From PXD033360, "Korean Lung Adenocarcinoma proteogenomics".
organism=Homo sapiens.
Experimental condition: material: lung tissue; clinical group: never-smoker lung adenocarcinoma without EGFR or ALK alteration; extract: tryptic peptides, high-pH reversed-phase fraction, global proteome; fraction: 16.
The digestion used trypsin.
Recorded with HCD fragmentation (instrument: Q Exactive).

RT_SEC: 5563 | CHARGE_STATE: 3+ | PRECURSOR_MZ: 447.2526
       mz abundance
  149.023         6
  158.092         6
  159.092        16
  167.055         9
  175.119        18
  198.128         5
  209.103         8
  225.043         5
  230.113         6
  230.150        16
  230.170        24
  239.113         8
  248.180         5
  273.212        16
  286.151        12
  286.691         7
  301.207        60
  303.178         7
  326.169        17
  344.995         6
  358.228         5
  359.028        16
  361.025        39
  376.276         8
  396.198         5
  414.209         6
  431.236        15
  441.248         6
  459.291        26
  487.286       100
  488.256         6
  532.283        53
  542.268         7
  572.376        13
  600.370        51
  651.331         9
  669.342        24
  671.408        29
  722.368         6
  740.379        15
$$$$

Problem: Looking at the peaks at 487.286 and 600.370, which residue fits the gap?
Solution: Here the gap is 113.084, a match for leucine or isoleucine (L/I) with its residue mass of 113.084.

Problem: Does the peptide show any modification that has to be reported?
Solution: Yes. Modification(s): a TMT 6/10/11-plex tag on the N-terminus.

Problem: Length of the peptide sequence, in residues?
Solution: Residues: 9.

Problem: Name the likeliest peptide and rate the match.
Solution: [TMT6plex]-AWIAHTQQR
Posterior probability: 99%

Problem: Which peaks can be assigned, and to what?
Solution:
- y1-NH3, 158.092
- imm. W, 159.092
- y1, 175.119
- AH internal, 209.103
- TQ internal, 230.113
- tag ion, 230.170
- HT internal, 239.113
- a1, 273.212
- y2-NH3, 286.151
- b1, 301.207
- y2, 303.178
- y5-H2O++, 326.169
- y3-NH3, 414.209
- y3, 431.236
- precursor-H2O+++, 441.248
- a2, 459.291
- b2, 487.286
- y4, 532.283
- a3, 572.376
- b3, 600.370
- y5-H2O, 651.331
- y5, 669.342
- b4, 671.408
- y6-H2O, 722.368
- y6, 740.379

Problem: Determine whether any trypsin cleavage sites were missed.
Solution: Zero.

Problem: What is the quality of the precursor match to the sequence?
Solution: Calculated m/z 447.2526 implies an error of 0.0 ppm.

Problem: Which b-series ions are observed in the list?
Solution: b1, b2, b3 and b4.